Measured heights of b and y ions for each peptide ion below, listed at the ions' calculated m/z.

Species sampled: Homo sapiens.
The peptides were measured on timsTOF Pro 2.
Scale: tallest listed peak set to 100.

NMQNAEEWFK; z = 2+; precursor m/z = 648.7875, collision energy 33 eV
246.091 20 b2+
294.181 28 y2+
374.149 26 b3+
480.261 24 y3+
488.192 15 b4+
559.229 35 b5+
609.303 30 y4+
688.272 11 b6+
738.346 38 y5+
809.383 47 y6+
817.315 18 b7+
923.426 100 y7+
1003.394 8 b8+
1051.484 72 y8+
1150.462 9 b9+
1182.525 9 y9+

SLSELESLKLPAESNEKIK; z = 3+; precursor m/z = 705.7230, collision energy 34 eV
201.123 17 b2+
260.197 33 y2+
288.155 37 b3+
388.292 26 y3+
417.198 11 b4+
494.271 21 b9++
508.275 71 y9++
517.334 11 y4+
530.282 46 b5+
550.814 18 b10++
564.817 40 y10++
628.864 37 y11++
659.325 12 b6+
685.406 43 y12++
699.380 27 b13++
718.409 9 y6+
728.922 51 y13++
746.357 5 b7+
793.443 53 y14++
847.452 24 y7+
849.985 45 y15++
859.441 25 b8+
914.507 27 y16++
918.489 9 y8+
958.023 100 y17++
985.028 18 b18++
987.536 5 b9+
1014.565 14 y18++
1015.542 53 y9+
1100.620 26 b10+
1128.626 16 y10+
1256.721 8 y11+
1268.710 5 b12+

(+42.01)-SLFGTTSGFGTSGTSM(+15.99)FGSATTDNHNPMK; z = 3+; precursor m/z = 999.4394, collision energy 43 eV
390.202 39 b3+
447.224 49 b4+
489.249 70 y4+
548.271 32 b5+
636.786 68 y12++
649.319 51 b6+
740.351 57 y6+
793.373 39 b8+
906.388 72 y17++
956.425 47 y8+
1000.428 64 y19++
1028.939 100 y20++
1057.473 13 y9+
1174.500 93 y23++
1225.023 74 y24++
1272.564 84 y12+
1304.058 34 y26++
1377.592 38 y27++

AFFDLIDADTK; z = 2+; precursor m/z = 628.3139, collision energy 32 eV
248.160 34 y2+
363.187 22 y3+
366.181 22 b3+
434.225 28 y4+
481.208 49 b4+
549.251 52 y5+
594.292 28 b5+
662.336 43 y6+
707.376 15 b6+
775.420 57 y7+
822.403 4 b7+
890.447 100 y8+
1037.515 77 y9+
1184.583 22 y10+

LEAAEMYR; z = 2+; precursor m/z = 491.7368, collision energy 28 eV
243.134 16 b2+
314.171 18 b3+
338.182 35 y2+
385.208 15 b4+
469.223 25 y3+
514.251 12 b5+
598.265 27 y4+
669.302 54 y5+
740.340 100 y6+
869.382 35 y7+